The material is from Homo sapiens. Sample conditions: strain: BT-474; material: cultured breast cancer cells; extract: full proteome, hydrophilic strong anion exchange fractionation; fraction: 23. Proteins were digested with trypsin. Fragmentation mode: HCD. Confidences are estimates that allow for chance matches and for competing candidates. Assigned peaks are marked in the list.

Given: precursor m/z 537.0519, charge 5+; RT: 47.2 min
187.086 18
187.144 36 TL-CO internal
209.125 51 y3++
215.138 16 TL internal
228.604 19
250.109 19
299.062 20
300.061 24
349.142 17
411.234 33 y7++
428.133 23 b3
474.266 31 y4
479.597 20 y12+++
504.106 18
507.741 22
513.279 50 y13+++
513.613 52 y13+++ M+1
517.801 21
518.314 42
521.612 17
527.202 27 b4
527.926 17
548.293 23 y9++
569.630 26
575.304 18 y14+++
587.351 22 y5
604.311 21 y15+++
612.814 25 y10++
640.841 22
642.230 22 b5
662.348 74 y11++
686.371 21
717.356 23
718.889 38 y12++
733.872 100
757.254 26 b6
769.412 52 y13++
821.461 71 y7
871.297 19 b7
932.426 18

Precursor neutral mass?
2680.223 Da, the result of (m/z minus 1.00728) times 5.

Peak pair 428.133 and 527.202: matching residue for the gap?
For a gap of 99.069, the match is valine (V), with residue mass 99.068.

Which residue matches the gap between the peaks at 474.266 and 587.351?
The spacing comes out at 113.085. That corresponds to leucine or isoleucine (L/I), residue mass 113.084.

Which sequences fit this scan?
[Carbamyl]-SHC[Carbamidomethyl]VDDNSWTLVEHHPHLGLER - 99%

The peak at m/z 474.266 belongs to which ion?
The annotation at m/z 474.266 is y4, which stands for the last 4 residues (GLER), charge 1+.

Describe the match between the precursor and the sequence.
Compared with the calculated m/z (537.0513), the error amounts to +1.1 ppm.

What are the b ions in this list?
b3, b4, b5, b6 and b7.